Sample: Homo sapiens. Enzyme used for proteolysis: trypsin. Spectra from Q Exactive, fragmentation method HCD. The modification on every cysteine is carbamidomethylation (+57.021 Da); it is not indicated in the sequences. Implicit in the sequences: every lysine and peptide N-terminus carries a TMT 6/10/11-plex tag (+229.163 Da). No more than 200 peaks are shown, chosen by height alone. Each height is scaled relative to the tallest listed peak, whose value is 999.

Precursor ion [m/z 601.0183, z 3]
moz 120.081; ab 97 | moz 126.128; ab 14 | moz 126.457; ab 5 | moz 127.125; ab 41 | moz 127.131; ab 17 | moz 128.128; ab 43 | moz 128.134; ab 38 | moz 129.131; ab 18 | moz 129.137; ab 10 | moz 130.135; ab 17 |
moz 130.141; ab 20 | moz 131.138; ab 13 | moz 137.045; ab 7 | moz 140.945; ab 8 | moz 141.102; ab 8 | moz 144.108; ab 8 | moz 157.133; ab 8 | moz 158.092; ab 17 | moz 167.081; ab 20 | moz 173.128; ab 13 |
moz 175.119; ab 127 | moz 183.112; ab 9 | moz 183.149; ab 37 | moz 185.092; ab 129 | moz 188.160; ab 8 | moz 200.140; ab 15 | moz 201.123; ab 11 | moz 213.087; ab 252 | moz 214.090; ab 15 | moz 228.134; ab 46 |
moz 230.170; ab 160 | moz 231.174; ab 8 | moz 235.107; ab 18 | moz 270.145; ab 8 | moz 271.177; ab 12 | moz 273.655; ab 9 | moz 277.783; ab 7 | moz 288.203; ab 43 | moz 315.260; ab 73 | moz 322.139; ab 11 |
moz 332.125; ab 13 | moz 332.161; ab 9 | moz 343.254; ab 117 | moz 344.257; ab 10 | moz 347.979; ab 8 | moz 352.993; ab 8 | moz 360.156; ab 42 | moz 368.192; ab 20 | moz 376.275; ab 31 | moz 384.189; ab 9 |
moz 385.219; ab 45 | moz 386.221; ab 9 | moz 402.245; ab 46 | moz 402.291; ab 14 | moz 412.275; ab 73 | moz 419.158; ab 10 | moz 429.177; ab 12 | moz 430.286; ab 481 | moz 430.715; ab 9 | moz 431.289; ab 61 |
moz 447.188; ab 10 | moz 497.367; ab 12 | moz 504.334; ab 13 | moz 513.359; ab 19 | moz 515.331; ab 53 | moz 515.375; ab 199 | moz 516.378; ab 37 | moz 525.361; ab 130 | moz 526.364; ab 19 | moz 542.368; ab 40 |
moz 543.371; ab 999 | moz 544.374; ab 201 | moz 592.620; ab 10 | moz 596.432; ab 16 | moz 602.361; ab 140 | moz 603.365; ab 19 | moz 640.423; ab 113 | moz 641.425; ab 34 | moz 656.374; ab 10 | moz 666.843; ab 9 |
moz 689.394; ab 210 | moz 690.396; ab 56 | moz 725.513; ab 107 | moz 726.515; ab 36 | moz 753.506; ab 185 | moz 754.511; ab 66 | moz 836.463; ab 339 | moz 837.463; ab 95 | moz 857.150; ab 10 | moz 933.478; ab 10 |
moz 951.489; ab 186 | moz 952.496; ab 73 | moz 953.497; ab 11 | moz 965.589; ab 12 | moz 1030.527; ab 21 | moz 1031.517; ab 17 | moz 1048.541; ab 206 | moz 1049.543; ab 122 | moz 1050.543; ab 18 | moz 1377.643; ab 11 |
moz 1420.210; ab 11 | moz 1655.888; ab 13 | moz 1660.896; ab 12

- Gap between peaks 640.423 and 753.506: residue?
  Gap 113.083: leucine or isoleucine (L/I), residue mass 113.084.

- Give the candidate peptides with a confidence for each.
  ISLPLPN(deam)FSSLNLR, 99%

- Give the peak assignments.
  120.081 = immonium F, 126.128 = tag reporter, 127.125 = tag reporter, 127.131 = tag reporter, 128.128 = tag reporter, 128.134 = tag reporter, 129.131 = tag reporter, 129.137 = tag reporter, 130.135 = tag reporter, 130.141 = tag reporter, 131.138 = tag reporter, 158.092 = y(1)-NH3, 173.128 = int. SL-CO, 175.119 = y(1), 183.112 = int. SL-H2O, 185.092 = int. PN(deam)-CO, 200.140 = int. LN-CO, 201.123 = int. SL, 213.087 = int. PN(deam), 214.090 = int. PN(deam) 13C, 228.134 = int. LN, 230.170 = intact tag, 231.174 = intact tag 13C, 235.107 = int. FS, 271.177 = y(2)-NH3, 288.203 = y(2), 315.260 = a(1), 322.139 = int. FSS, 343.254 = b(1), 344.257 = b(1) 13C, 360.156 = int. PN(deam)F, 385.219 = y(3)-NH3, 386.221 = y(3)-NH3 13C, 402.245 = y(3), 402.291 = a(2), 412.275 = b(2)-H2O, 430.286 = b(2), 431.289 = b(2) 13C, 447.188 = int. PN(deam)FS, 515.331 = y(4), 515.375 = a(3), 516.378 = a(3) 13C, 525.361 = b(3)-H2O, 526.364 = b(3)-H2O 13C, 543.371 = b(3), 544.374 = b(3) 13C, 640.423 = b(4), 641.425 = b(4) 13C, 689.394 = y(6), 690.396 = y(6) 13C, 725.513 = a(5), 726.515 = a(5) 13C, 753.506 = b(5), 754.511 = b(5) 13C, 836.463 = y(7), 837.463 = y(7) 13C, 933.478 = y(8)-H2O, 951.489 = y(8), 952.496 = y(8) 13C, 953.497 = y(8) 13C2, 965.589 = b(7), 1030.527 = y(9)-H2O, 1031.517 = y(9)-NH3, 1048.541 = y(9), 1049.543 = y(9) 13C, 1050.543 = y(9) 13C2

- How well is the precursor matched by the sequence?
  Compared with the calculated m/z (601.0189), the error amounts to -1.0 ppm.